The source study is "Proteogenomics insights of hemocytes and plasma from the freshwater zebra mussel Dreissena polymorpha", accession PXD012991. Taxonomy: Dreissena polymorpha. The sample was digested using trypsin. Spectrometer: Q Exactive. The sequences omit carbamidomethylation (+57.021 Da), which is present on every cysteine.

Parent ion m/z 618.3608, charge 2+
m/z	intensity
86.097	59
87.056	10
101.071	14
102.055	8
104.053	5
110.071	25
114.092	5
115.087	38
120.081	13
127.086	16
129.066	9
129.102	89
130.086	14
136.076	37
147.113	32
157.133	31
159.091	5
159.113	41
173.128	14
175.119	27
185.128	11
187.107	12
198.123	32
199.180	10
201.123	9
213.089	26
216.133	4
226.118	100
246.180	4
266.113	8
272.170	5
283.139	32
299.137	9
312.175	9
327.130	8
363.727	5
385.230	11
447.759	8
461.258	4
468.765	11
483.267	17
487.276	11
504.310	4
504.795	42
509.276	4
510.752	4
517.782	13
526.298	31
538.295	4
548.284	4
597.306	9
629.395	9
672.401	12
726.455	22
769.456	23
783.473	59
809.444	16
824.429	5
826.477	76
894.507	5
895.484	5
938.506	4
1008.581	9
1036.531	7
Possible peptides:
1. AIPQGPPASK[Carbamyl]VK (uncertain)
2. [Carbamyl]-AIPQGPPASKVK (outside chance)
Same sequence; the site is what is uncertain.
Interpreted peaks, taking the likeliest candidate:
- Imm-L/I, 86.10
- Imm-Q, 101.07
- y1-H2O, 129.10
- y1-NH3, 130.09
- y1, 147.11
- a2, 157.13
- b2, 185.13
- y2, 246.18
- PQG internal, 283.14
- y7²⁺, 385.23
- y9-H2O²⁺, 468.77
- y4, 504.31
- y10-NH3²⁺, 517.78
- y10²⁺, 526.30
- PQGPPA internal, 548.28
- y6, 672.40
- y7, 769.46
- y8-NH3, 809.44
- y8, 826.48